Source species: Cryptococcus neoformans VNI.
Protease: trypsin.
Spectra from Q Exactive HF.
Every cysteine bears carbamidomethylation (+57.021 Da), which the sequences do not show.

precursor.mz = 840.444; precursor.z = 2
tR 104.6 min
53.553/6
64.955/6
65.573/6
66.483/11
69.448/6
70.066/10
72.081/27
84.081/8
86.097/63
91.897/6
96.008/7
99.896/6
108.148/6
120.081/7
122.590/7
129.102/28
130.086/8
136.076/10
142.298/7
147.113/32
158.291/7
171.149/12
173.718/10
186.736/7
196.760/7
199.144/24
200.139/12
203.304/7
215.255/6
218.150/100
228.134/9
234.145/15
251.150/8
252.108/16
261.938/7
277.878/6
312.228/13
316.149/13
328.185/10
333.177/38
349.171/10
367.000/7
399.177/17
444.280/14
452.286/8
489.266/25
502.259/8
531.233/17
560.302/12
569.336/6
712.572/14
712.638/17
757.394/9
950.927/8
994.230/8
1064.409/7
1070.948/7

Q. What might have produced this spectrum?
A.
* RVCDLISYIAGVDAK (confidence 99%)

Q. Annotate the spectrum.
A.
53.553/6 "?"
64.955/6 "?"
65.573/6 "?"
66.483/11 "?"
69.448/6 "?"
70.066/10 "?"
72.081/27 "imm(V)"
84.081/8 "imm(K-NH3)"
86.097/63 "imm(L/I)"
91.897/6 "?"
96.008/7 "?"
99.896/6 "?"
108.148/6 "?"
120.081/7 "?"
122.590/7 "?"
129.102/28 "y1-H2O"
130.086/8 "y1-NH3"
136.076/10 "imm(Y)"
142.298/7 "?"
147.113/32 "y1"
158.291/7 "?"
171.149/12 "?"
173.718/10 "?"
186.736/7 "?"
196.760/7 "?"
199.144/24 "?"
200.139/12 "y2-H2O"
203.304/7 "?"
215.255/6 "?"
218.150/100 "y2"
228.134/9 "int AGV"
234.145/15 "?"
251.150/8 "?"
252.108/16 "?"
261.938/7 "?"
277.878/6 "?"
312.228/13 "?"
316.149/13 "y3-NH3"
328.185/10 "?"
333.177/38 "y3"
349.171/10 "?"
367.000/7 "?"
399.177/17 "b3-NH3"
444.280/14 "?"
452.286/8 "?"
489.266/25 "y5"
502.259/8 "?"
531.233/17 "b4"
560.302/12 "y6"
569.336/6 "?"
712.572/14 "?"
712.638/17 "?"
757.394/9 "?"
950.927/8 "?"
994.230/8 "?"
1064.409/7 "?"
1070.948/7 "?"

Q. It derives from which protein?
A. Glyceraldehyde-3-phosphate dehydrogenase (CNAG_06699, J9VRH1), residues 323 to 337.

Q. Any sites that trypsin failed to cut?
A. 1 in total, after R1.